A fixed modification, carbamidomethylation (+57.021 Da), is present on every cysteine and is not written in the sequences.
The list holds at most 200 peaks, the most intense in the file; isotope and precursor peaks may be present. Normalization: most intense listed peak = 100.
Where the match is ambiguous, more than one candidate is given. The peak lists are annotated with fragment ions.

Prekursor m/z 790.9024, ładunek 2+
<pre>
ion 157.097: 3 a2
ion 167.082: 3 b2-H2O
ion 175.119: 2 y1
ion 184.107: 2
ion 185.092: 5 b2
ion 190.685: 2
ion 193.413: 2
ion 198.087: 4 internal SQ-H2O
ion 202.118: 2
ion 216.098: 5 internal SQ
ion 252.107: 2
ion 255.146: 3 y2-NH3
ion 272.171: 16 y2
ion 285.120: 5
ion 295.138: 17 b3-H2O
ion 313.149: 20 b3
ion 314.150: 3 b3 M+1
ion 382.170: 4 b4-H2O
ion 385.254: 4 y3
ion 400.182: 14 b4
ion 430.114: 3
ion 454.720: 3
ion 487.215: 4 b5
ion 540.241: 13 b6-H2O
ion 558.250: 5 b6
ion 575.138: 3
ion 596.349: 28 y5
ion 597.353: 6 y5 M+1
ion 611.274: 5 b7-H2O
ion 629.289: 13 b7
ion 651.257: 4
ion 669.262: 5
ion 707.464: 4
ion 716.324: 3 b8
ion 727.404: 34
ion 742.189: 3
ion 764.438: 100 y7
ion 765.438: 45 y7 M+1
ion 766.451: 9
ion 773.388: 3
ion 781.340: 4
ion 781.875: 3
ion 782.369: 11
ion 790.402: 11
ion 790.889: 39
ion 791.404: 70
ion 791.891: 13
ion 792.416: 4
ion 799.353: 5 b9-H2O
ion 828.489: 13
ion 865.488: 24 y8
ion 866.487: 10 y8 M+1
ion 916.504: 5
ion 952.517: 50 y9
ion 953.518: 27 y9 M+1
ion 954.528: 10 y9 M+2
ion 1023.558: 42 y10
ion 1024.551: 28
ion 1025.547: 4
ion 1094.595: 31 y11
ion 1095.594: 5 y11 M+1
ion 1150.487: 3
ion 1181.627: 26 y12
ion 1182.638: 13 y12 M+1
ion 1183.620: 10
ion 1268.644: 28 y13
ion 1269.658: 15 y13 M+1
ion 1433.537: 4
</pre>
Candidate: PSQSSAASTPAPNLPR, near certain, 99%
Error: -3.3 ppm
Intensity explained: 66%
Protein: Multivesicular body subunit 12B (MVB12B, Q9H7P6)
Protein's organism: Homo sapiens
Neutral mass: 1579.790 Da
Stretches of unproven order: P1-S2, P10-A11, P12-N13

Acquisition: Origin (species): Homo sapiens. Fragmentation mode: HCD.